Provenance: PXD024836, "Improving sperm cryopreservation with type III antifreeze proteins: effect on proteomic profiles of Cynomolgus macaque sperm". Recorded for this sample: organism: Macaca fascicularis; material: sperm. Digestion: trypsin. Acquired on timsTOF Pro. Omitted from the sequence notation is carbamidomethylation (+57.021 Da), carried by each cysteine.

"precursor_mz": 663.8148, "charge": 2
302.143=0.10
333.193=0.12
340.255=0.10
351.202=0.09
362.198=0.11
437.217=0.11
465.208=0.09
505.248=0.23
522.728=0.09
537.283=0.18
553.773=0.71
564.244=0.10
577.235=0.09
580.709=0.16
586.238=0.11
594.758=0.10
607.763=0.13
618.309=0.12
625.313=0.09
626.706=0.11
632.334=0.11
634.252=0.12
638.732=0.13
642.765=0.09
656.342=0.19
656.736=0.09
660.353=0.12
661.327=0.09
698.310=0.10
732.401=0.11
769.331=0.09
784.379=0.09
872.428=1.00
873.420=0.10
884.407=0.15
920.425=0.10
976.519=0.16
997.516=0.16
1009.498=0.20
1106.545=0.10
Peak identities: 660.353 y4; 872.428 y6; 1009.498 y7; 505.248 y7(2+); 1106.545 y8; 553.773 y8(2+)
Best match: GYPHPDWIWR, medium